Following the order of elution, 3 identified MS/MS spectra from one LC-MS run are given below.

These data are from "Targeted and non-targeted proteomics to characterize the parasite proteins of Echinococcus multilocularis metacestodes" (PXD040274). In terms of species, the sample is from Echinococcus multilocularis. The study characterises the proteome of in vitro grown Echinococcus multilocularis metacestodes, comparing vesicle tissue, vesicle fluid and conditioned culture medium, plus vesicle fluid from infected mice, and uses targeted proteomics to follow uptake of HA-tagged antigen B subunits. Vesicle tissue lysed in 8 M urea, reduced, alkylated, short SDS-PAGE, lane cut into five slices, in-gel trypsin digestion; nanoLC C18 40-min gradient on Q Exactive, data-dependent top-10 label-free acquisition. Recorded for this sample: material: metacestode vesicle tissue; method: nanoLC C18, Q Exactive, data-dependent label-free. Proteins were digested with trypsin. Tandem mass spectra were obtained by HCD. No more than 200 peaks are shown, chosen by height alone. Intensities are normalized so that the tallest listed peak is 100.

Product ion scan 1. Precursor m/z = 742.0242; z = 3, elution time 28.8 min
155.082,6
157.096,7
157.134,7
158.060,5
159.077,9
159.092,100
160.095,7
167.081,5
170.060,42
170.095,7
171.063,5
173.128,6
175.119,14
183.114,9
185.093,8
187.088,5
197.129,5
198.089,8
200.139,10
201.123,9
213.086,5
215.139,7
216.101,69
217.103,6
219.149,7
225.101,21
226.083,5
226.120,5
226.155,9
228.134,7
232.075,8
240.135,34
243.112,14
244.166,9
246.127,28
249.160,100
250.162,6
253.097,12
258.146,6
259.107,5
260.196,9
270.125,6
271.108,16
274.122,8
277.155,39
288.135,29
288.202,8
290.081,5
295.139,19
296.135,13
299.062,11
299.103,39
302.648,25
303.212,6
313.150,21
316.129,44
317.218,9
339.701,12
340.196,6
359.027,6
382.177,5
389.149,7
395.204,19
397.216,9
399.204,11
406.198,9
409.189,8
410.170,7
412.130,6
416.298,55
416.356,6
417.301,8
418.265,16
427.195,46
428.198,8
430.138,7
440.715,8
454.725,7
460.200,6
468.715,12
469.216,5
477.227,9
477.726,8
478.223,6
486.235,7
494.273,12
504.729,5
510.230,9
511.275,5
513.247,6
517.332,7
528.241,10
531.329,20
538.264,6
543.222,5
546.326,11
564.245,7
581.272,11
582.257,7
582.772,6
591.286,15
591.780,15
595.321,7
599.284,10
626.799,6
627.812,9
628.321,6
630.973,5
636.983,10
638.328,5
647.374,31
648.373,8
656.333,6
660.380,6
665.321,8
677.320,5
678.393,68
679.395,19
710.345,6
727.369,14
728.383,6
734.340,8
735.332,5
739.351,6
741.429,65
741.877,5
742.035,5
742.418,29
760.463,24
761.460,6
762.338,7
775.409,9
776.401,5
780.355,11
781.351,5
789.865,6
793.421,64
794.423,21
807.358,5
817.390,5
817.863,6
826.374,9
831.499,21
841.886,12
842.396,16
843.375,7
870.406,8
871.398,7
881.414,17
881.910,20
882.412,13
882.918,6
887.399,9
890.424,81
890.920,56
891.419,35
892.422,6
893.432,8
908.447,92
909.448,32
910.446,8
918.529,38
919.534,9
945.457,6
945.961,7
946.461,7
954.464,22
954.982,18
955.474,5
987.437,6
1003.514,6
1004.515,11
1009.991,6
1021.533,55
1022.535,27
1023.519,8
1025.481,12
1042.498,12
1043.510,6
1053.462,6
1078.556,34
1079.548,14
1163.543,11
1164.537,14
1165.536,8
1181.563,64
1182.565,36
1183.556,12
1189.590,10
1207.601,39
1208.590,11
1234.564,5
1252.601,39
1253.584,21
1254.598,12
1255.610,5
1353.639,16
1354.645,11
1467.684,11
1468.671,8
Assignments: 260.196: y2, 416.298: y3, 531.329: y4, 678.393: y5, 339.701: y5^2+, 793.421: y6, 397.216: y6^2+, 908.447: y7, 454.725: y7^2+, 1021.533: y8, 511.275: y8^2+, 1181.563: y9, 591.286: y9^2+, 1252.601: y10, 626.799: y10^2+, 1353.639: y11, 677.320: y11^2+, 1467.684: y12, 734.340: y12^2+, 841.886: y14^2+, 890.424: y15^2+, 954.464: y16^2+, 316.129: b2, 628.321: b5, 870.406: b7, 486.235: b8^2+, 1042.498: b9, 200.139: y3-NH3^2+, 660.380: y5-H2O, 775.409: y6-H2O, 776.401: y6-NH3, 1003.514: y8-H2O, 1004.515: y8-NH3, 1163.543: y9-H2O, 1164.537: y9-NH3, 582.772: y9-NH3^2+, 789.865: y13-NH3^2+, 881.414: y15-H2O^2+, 881.910: y15-NH3^2+, 945.457: y16-H2O^2+, 1009.991: y17-H2O^2+, 427.195: b3-NH3, 739.351: b6-NH3, 477.227: b8-H2O^2+, 1025.481: b9-NH3, 513.247: b9-NH3^2+, 288.135: a2, 157.096: int. PS-CO, 167.081: int. PS-H2O, 185.093: int. PS, 226.155: int. KP, 232.075: int. AC(cam), 240.135: int. EK-H2O, 246.127: int. C(cam)L-CO, 258.146: int. EK, 274.122: int. C(cam)L, 295.139: int. PSQ-H2O, 313.150: int. PSQ, 389.149: int. C(cam)LD, 528.241: int. PSQNT, 159.092: immonium W, 160.095: immonium W iso1, 417.301: y3 iso1, 428.198: b3-NH3 iso1, 477.726: b8-H2O^2+ iso1, 478.223: b8-H2O^2+ iso2, 679.395: y5 iso1, 794.423: y6 iso1, 882.412: y15-NH3^2+ iso1, 882.918: y15-NH3^2+ iso2, 890.920: y15^2+ iso1, 891.419: y15^2+ iso2, 909.448: y7 iso1, 910.446: y7 iso2, 945.961: y16-H2O^2+ iso1, 946.461: y16-H2O^2+ iso2, 1022.535: y8 iso1, 1043.510: b9 iso1, 1165.536: y9-NH3 iso1, 1182.565: y9 iso1, 1354.645: y11 iso1
Proposed peptide: WEKPSQNTAC(cam)LDDFDRIK via the M+1 peak - almost certain, 99%
Modifications: carbamidomethylation on C10
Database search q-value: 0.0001
Organism: Echinococcus multilocularis
Neutral mass: 2223.051 Da (M+1 peak)

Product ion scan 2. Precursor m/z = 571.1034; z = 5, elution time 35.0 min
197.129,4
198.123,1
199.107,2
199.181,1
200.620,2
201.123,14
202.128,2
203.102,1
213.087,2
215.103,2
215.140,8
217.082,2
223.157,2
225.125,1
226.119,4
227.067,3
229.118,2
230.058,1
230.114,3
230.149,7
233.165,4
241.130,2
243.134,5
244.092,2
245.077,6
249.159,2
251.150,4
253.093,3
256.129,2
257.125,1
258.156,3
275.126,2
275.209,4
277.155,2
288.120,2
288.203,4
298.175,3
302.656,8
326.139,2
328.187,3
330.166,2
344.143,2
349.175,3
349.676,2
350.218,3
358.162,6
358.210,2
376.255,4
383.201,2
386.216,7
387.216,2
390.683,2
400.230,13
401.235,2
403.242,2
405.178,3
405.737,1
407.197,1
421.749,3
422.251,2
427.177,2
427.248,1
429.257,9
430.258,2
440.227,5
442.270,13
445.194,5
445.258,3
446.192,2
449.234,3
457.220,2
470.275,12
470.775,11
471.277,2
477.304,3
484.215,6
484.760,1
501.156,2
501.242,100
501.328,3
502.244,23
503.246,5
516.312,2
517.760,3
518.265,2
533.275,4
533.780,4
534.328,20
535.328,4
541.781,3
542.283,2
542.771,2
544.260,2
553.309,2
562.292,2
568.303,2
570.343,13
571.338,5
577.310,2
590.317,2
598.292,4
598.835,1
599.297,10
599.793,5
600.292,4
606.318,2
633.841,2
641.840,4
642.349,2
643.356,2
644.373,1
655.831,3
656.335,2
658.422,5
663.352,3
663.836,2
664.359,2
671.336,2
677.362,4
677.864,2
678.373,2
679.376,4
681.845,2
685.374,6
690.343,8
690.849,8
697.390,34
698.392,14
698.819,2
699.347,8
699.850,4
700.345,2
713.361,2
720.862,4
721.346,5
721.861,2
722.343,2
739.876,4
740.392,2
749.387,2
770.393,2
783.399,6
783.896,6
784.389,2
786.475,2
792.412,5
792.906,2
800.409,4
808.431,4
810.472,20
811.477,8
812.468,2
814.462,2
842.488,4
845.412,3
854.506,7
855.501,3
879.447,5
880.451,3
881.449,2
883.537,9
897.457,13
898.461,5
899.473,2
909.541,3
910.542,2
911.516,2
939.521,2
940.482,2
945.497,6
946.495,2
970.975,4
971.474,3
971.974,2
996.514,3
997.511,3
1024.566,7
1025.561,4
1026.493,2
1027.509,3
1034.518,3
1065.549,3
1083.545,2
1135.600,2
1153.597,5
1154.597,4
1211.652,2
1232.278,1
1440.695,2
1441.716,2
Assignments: 275.209: y2, 376.255: y3, 477.304: y4, 534.328: y5, 697.390: y6, 810.472: y7, 405.737: y7^2+, 909.541: y8, 1024.566: y9, 1153.597: y10, 577.310: y10^2+, 633.841: y11^2+, 677.362: y12^2+, 258.156: b2, 386.216: b3, 501.242: b4, 598.292: b5, 808.431: b7, 945.497: b8, 541.781: b9^2+, 599.297: b10^2+, 655.831: b11^2+, 699.347: b12^2+, 792.412: b14^2+, 970.975: b17^2+, 230.149: y4-H2O^2+, 516.312: y5-H2O, 679.376: y6-H2O, 1135.600: y10-H2O, 568.303: y10-H2O^2+, 241.130: b2-NH3, 484.215: b4-NH3, 533.275: b9-NH3^2+, 690.343: b12-H2O^2+, 739.876: b13-H2O^2+, 783.399: b14-H2O^2+, 201.123: int. LS, 203.102: int. TT, 213.087: int. DP, 215.103: int. DV, 215.140: int. LE-CO, 217.082: int. ED-CO, 223.157: int. IH-CO, 225.125: int. LE-H2O, 227.067: int. ED-H2O, 229.118: int. DL, 230.114: int. TQ, 243.134: int. LE, 244.092: int. QD, 245.077: int. ED, 249.159: int. LY-CO, 251.150: int. IH, 253.093: int. HD, 275.126: int. HH, 277.155: int. LY, 328.187: int. DVL, 330.166: int. SLE, 344.143: int. EDV, 358.162: int. LED, 445.194: int. SLED, 445.258: int. PPIH, 600.292: int. PIHHD, 202.128: int. LS iso1, 387.216: b3 iso1, 502.244: b4 iso1, 503.246: b4 iso2, 533.780: b9-NH3^2+ iso1, 535.328: y5 iso1, 542.283: b9^2+ iso1, 599.793: b10^2+ iso1, 656.335: b11^2+ iso1, 677.864: y12^2+ iso1, 690.849: b12-H2O^2+ iso1, 698.392: y6 iso1, 699.850: b12^2+ iso1, 783.896: b14-H2O^2+ iso1, 811.477: y7 iso1, 910.542: y8 iso1, 946.495: b8 iso1, 971.474: b17^2+ iso1, 971.974: b17^2+ iso2, 1025.561: y9 iso1, 1154.597: y10 iso1
Proposed peptide: RTQDPPIHHDLSVSLEDVLYGTTKK via the M+2 peak - almost certain, 99%
Modifications: none
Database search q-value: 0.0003
Organism: Echinococcus multilocularis
Neutral mass: 2850.481 Da (M+2 peak)

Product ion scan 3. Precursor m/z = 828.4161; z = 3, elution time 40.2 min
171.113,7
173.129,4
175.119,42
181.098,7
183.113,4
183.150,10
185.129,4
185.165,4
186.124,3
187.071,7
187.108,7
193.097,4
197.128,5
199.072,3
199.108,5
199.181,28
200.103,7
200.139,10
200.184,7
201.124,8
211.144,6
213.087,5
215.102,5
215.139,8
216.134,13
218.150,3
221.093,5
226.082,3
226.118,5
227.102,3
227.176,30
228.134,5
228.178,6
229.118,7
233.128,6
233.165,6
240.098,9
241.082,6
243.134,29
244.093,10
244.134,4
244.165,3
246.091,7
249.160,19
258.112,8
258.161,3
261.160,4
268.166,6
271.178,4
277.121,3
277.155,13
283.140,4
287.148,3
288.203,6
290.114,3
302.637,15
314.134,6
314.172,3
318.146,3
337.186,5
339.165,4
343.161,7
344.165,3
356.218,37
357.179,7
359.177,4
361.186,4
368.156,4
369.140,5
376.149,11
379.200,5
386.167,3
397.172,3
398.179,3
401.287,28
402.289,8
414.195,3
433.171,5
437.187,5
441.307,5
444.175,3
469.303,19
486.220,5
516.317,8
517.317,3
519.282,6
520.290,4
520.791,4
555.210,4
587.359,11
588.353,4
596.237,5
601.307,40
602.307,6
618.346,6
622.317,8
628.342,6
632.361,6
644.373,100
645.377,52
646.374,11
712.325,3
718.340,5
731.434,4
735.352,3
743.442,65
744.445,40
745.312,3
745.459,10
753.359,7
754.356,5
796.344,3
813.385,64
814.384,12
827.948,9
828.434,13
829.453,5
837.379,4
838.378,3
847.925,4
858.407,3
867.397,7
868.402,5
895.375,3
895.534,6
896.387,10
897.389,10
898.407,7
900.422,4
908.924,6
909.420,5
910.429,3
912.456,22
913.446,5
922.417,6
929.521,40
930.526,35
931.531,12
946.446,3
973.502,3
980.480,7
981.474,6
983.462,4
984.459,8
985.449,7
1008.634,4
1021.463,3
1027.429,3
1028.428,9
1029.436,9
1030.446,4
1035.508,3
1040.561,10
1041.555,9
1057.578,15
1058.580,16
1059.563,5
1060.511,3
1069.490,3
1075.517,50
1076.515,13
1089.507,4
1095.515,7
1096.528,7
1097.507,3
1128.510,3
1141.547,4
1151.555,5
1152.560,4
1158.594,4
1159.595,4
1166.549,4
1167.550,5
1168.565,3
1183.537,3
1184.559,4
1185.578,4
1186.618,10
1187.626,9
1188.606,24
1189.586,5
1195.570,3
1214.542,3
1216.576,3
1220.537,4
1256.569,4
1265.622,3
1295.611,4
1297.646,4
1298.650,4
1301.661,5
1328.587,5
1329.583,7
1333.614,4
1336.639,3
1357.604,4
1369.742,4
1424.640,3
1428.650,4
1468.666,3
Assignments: 175.119: y1, 288.203: y2, 401.287: y3, 516.317: y4, 644.373: y6, 743.442: y7, 929.521: y8, 1057.578: y9, 1186.618: y10, 216.134: b2, 379.200: b3, 622.317: b6, 753.359: b7, 867.397: b8, 980.480: b9, 1095.515: b10, 1166.549: b11, 712.325: b13^2+, 271.178: y2-NH3, 1040.561: y9-NH3, 1297.646: y11-NH3, 199.108: b2-NH3, 361.186: b3-H2O, 181.098: b3-H2O^2+, 735.352: b7-H2O, 228.134: int. VGA, 244.093: int. GAD, 318.146: int. SVM, 343.161: int. NID, 357.179: int. GADL, 359.177: int. MNI, 368.156: int. QEQ-H2O, 386.167: int. QEQ, 444.175: int. DAQE, 344.165: int. NID iso1, 402.289: y3 iso1, 517.317: y4 iso1, 645.377: y6 iso1, 646.374: y6 iso2, 744.445: y7 iso1, 754.356: b7 iso1, 868.402: b8 iso1, 930.526: y8 iso1, 931.531: y8 iso2, 1041.555: y9-NH3 iso1, 1058.580: y9 iso1, 1096.528: b10 iso1, 1167.550: b11 iso1, 1187.626: y10 iso1, 1298.650: y11-NH3 iso1
Proposed peptide: SKYGSVMNIDAQEQWVGADLLR via the M+3 peak - almost certain, 98%
Modifications: none
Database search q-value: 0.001
Organism: Echinococcus multilocularis
Neutral mass: 2482.226 Da (M+3 peak)